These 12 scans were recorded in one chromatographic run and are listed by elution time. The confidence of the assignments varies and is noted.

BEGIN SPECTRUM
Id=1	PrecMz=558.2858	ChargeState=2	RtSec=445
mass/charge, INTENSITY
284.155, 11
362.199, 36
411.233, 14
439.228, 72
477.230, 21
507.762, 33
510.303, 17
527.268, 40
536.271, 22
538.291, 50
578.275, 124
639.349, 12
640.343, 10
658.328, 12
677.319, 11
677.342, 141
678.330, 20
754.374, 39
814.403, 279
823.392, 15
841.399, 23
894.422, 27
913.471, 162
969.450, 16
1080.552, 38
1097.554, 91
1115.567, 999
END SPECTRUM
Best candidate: not identified

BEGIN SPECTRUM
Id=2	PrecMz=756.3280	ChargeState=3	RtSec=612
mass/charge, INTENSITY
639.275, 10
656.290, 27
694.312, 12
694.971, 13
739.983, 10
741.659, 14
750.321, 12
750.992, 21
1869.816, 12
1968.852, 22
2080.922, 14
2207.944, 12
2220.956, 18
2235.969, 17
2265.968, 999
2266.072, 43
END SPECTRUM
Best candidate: none found

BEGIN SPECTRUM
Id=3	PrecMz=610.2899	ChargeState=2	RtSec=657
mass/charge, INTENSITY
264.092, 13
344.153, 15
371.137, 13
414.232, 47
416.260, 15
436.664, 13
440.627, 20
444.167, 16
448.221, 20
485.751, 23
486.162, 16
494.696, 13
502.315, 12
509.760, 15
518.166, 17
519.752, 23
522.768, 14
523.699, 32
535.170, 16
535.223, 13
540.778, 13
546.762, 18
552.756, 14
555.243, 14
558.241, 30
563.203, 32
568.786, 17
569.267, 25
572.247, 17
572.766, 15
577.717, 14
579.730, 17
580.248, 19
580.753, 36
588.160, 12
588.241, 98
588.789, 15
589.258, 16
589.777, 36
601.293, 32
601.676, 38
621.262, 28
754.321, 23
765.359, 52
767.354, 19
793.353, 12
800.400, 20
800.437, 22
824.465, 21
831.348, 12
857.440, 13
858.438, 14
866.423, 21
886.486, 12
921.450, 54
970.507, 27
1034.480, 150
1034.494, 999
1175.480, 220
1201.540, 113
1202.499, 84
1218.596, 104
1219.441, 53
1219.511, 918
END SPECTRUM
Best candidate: no peptide assigned

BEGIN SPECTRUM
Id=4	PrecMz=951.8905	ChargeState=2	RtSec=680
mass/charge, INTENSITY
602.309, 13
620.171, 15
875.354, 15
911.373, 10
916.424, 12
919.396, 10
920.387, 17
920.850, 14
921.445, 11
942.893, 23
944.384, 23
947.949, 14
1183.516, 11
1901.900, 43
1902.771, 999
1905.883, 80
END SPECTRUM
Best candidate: no peptide assigned

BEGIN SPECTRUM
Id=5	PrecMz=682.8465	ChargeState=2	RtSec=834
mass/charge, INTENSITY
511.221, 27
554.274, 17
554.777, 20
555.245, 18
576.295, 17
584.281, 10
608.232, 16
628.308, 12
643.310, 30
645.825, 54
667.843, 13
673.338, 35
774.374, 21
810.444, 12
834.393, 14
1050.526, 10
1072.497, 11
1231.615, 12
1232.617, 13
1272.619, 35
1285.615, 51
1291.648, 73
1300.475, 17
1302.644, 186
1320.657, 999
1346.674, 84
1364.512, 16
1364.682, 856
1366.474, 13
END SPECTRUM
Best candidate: unknown

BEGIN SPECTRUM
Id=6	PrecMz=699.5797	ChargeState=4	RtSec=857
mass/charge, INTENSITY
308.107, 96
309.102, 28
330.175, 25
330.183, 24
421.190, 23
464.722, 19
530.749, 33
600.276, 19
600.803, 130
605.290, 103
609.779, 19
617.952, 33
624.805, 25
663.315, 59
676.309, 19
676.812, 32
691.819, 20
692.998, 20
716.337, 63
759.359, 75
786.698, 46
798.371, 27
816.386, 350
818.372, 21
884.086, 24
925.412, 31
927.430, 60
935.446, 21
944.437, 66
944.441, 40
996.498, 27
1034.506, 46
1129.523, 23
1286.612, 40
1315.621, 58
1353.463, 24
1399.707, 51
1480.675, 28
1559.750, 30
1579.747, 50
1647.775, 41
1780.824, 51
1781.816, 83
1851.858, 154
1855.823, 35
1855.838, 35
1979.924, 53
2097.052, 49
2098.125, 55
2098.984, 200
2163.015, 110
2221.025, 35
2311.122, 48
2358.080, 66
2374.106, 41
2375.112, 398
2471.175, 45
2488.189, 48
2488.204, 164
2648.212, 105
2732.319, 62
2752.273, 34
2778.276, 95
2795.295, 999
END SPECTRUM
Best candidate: unassigned

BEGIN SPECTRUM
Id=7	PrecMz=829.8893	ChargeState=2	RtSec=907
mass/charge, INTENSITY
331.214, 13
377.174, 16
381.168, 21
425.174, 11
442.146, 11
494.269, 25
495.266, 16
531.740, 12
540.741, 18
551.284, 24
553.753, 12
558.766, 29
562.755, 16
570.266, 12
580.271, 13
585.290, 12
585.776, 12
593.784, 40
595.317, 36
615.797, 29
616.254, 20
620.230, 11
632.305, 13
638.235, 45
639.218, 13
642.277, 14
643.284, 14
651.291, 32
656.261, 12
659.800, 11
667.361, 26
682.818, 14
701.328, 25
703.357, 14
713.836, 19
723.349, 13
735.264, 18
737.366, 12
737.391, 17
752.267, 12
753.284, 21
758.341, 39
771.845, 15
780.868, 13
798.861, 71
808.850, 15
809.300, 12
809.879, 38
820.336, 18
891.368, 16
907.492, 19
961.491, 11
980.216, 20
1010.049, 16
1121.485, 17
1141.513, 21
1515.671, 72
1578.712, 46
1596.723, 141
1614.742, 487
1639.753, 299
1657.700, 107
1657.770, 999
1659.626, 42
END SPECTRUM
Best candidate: no reliable match

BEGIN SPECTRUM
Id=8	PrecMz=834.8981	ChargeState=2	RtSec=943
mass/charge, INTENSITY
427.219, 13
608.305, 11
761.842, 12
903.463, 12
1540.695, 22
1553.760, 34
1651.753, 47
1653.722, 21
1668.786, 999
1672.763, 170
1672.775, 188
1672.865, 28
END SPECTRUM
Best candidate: not identified

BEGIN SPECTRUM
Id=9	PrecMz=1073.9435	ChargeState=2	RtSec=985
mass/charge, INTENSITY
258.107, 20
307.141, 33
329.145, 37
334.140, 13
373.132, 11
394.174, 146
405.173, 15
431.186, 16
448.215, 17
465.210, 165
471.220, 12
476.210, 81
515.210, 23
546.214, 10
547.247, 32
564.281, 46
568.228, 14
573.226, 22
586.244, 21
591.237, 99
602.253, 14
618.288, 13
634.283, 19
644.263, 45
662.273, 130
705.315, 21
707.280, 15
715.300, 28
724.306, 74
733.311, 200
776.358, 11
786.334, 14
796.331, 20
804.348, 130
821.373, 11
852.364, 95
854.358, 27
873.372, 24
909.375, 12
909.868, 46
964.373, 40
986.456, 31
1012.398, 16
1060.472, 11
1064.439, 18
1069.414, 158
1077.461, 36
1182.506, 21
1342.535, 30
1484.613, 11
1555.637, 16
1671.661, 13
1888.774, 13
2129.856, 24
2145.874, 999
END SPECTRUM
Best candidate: no confident match
Part of the spectrum fits: ADAAFDAAAC(+57.02)IGC(+57.02)GAC(+57.02)VASC(+57.02)K [z=2] - 258.107: b3, 307.141: y2, 329.145: b4, 394.174: y3, 465.210: y4, 476.210: b5, 564.281: y5, 591.237: b6, 733.311: b8, 804.348: b9, 852.364: y8, 1012.398: y9, 1077.461: b11, 1182.506: y11, 1342.535: y12, 1484.613: y14, 1888.774: y18

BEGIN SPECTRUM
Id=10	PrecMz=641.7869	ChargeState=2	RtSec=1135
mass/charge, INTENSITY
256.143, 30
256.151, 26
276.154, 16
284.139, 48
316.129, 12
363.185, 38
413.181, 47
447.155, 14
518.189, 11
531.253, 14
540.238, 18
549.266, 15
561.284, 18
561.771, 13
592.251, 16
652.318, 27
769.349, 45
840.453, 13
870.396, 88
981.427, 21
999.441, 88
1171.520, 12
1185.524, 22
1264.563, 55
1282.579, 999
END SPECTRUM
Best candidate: no peptide assigned

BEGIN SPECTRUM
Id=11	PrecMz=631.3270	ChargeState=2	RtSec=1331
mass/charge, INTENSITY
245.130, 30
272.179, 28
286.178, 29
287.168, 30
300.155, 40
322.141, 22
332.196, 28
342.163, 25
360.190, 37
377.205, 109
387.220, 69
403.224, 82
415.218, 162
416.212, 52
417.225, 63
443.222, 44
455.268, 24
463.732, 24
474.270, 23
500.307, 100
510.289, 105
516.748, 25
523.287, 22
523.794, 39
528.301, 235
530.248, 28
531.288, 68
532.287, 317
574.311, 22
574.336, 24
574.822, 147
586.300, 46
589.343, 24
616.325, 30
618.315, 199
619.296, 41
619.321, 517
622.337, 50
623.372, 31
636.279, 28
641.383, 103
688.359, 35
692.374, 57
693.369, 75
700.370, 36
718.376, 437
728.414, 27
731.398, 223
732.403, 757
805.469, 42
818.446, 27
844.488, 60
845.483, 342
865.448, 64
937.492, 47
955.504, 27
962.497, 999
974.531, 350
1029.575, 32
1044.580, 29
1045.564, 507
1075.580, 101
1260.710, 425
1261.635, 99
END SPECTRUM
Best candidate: DALPFPMITEK (80%)
Labelled peaks: 962.497: y8, 718.376: y6, 377.205: y3, 1075.580: y9, 865.448: y7, 586.300: internal-PFPMI, 300.155: b3, 700.370: y6-H2O
Likely also present: TLAEILSGAIDR [z=2] - 286.178: b3, 415.218: b4, 528.301: b5, 531.288: y5, 618.315: y6, 641.383: b6, 728.414: b7, 731.398: y7, 844.488: y8

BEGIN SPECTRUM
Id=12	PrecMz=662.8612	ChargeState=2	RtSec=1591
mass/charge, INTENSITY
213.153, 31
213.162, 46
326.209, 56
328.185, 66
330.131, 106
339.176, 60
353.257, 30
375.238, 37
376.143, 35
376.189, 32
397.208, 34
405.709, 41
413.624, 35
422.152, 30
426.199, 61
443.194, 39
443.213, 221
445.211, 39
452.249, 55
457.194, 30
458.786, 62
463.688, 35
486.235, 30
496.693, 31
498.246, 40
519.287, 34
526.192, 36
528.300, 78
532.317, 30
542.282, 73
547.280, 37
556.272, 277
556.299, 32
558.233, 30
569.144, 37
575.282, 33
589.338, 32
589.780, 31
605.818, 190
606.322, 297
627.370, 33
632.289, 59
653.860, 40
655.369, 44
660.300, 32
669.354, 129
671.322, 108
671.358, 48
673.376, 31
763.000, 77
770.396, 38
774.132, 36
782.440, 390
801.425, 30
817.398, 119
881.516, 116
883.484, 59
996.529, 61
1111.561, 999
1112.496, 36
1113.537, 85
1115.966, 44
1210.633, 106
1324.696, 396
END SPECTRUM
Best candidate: not identified

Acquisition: The sample derives from Akkermansia muciniphila ATCC BAA-835. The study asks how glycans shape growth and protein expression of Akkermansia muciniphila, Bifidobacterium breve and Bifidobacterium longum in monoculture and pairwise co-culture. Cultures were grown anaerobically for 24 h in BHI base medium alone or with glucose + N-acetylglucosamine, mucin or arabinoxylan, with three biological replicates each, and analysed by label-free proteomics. Sample details: strain: ATCC BAA-835; treatment: monoculture; medium: BHI base medium; material: cell pellet; time: 24 h. The digesting enzyme was trypsin. Measured on timsTOF Pro.